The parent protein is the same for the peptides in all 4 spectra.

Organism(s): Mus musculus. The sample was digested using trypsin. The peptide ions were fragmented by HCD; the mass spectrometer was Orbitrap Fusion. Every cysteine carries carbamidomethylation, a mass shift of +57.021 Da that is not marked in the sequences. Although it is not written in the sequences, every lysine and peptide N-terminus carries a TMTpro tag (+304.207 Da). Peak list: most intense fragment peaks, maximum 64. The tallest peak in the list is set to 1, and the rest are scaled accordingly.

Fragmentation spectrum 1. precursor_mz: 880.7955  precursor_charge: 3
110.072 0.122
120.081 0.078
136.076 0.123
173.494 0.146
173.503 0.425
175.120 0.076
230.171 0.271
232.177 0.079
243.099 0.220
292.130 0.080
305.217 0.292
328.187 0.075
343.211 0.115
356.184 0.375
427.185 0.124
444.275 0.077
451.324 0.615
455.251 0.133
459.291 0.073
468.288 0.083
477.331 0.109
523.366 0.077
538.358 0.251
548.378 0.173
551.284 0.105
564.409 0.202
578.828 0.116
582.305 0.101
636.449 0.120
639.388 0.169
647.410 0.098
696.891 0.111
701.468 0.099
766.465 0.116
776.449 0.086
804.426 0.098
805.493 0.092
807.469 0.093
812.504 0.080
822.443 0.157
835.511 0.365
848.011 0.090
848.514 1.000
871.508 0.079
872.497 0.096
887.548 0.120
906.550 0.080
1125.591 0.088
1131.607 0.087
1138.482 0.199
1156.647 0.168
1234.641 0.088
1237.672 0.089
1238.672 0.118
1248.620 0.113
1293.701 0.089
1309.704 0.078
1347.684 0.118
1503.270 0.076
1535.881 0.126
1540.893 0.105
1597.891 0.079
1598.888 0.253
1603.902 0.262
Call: MDISAPDVDVHGPDWHLK
Conf.: confident
Annotation:
| m/z | ion |
|---|---|
| 110.072 | imm(H) |
| 305.217 | intact tag |
| 427.185 | int(PDVD) |
| 444.275 | y4(2+) |
| 451.324 | y1 |
| 551.284 | b2 |
| 564.409 | y2 |
| 578.828 | y7(2+) |
| 696.891 | y9(2+) |
| 701.468 | y3 |
| 804.426 | b5-18 |
| 822.443 | b5 |
| 887.548 | y4 |
| 1156.647 | y7 |
| 1248.620 | b9 |
| 1293.701 | y8 |
| 1347.684 | b10 |

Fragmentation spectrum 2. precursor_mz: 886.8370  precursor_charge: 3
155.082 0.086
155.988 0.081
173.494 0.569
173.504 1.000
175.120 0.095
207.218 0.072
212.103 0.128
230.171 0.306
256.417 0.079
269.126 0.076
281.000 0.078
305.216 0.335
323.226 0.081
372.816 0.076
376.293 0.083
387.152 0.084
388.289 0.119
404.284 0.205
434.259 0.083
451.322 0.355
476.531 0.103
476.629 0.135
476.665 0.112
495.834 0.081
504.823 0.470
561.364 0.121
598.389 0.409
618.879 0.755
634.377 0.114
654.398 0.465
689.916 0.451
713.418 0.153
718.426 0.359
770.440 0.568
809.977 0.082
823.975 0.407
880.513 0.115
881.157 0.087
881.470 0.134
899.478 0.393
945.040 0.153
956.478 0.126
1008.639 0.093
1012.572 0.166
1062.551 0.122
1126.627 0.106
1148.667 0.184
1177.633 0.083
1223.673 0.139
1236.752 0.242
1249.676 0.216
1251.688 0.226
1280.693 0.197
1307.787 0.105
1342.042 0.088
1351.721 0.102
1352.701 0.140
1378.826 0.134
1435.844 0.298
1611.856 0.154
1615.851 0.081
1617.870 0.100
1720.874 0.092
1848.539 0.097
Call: VKGDLDAAGPNLEGDFK
Conf.: confident
Annotation:
| m/z | ion |
|---|---|
| 155.082 | int(GP) |
| 212.103 | int(PN) |
| 269.126 | int(GPN) |
| 305.216 | intact tag |
| 376.293 | a1 |
| 404.284 | b1 |
| 451.322 | y1 |
| 504.823 | b4(2+) |
| 561.364 | b5(2+) |
| 598.389 | y2 |
| 618.879 | b6(2+) |
| 654.398 | b7(2+) |
| 689.916 | b8(2+) |
| 713.418 | y3 |
| 718.426 | b9(2+) |
| 770.440 | y4 |
| 823.975 | b11(2+) |
| 880.513 | b12(2+) |
| 881.157 | precursor-17(3+) |
| 881.470 | y5-18 |
| 899.478 | y5 |
| 945.040 | b13(2+) |
| 1008.639 | b4 |
| 1012.572 | y6 |
| 1223.673 | y8 |
| 1236.752 | b6 |
| 1280.693 | y9 |
| 1307.787 | b7 |
| 1351.721 | y10 |
| 1378.826 | b8 |
| 1435.844 | b9 |

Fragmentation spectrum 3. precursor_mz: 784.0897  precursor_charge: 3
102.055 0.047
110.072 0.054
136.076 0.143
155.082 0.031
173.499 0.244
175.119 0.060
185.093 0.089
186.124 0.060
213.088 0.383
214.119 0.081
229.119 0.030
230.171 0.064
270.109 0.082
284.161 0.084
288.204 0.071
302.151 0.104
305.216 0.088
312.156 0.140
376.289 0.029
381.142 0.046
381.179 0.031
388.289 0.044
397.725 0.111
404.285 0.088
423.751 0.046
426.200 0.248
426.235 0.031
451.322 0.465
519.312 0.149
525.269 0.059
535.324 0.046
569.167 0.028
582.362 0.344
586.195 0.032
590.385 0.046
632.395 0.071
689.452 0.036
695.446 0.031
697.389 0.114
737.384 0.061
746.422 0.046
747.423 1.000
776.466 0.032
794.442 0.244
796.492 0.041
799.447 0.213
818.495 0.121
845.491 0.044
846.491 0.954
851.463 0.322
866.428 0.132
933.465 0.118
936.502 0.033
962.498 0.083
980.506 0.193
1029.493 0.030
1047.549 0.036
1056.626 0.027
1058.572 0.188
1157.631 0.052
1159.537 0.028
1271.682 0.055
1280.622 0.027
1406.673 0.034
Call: VDIDVPDVNVEGPDMK
Conf.: confident
Annotation:
| m/z | ion |
|---|---|
| 102.055 | imm(E) |
| 155.082 | int(GP) |
| 185.093 | int(PD-28) |
| 186.124 | int(VN-28) |
| 213.088 | int(PD) |
| 214.119 | int(VN) |
| 229.119 | int(DI) |
| 270.109 | int(GPD) |
| 305.216 | intact tag |
| 312.156 | int(DVP) |
| 376.289 | a1 |
| 397.725 | y4(2+) |
| 404.285 | b1 |
| 426.200 | int(PDVN) |
| 426.235 | y5(2+) |
| 451.322 | y1 |
| 519.312 | b2 |
| 525.269 | int(PDVNV) |
| 582.362 | y2 |
| 632.395 | b3 |
| 697.389 | y3 |
| 747.423 | b4 |
| 794.442 | y4 |
| 818.495 | a5 |
| 846.491 | b5 |
| 851.463 | y5 |
| 962.498 | y6-18 |
| 980.506 | y6 |
| 1058.572 | b7 |
| 1157.631 | b8 |
| 1271.682 | b9 |

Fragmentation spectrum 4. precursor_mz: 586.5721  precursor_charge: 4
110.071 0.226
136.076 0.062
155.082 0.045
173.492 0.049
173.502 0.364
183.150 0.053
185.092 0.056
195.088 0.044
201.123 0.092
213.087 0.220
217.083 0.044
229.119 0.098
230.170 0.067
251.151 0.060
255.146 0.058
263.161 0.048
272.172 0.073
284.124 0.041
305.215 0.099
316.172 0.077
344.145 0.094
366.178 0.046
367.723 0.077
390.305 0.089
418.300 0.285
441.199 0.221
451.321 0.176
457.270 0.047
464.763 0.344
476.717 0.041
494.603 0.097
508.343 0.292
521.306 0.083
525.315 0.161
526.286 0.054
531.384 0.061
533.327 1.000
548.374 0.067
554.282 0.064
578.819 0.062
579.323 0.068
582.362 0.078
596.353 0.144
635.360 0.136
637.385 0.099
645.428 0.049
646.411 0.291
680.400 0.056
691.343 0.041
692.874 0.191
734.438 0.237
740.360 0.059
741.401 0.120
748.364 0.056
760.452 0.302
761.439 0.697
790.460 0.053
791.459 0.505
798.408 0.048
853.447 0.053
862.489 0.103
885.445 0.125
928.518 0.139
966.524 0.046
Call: LDIDTPDIDIHGPEGK
Conf.: confident
Annotation:
| m/z | ion |
|---|---|
| 110.071 | imm(H) |
| 155.082 | int(GP) |
| 185.092 | int(PD-28) |
| 195.088 | int(HG) |
| 201.123 | int(DI-28) |
| 213.087 | int(PD) |
| 217.083 | int(DT) |
| 229.119 | int(DI) |
| 251.151 | int(IH) |
| 284.124 | int(GPE) |
| 305.215 | intact tag |
| 344.145 | int(DID) |
| 366.178 | int(DIH) |
| 367.723 | y4(2+) |
| 390.305 | a1 |
| 418.300 | b1 |
| 441.199 | int(PDID) |
| 451.321 | y1 |
| 464.763 | y6(2+) |
| 494.603 | y11(3+) |
| 508.343 | y2 |
| 521.306 | y7(2+) |
| 533.327 | b2 |
| 554.282 | int(PDIDI) |
| 578.819 | y8(2+) |
| 579.323 | y8(2+) isotope |
| 635.360 | y9(2+) |
| 637.385 | y3 |
| 646.411 | b3 |
| 691.343 | int(PDIDIH) |
| 692.874 | y10(2+) |
| 734.438 | y4 |
| 741.401 | y11(2+) |
| 761.439 | b4 |
| 791.459 | y5 |
| 862.489 | b5 |
| 928.518 | y6 |

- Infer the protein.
  AHNAK nucleoprotein (Ahnak, E9Q616).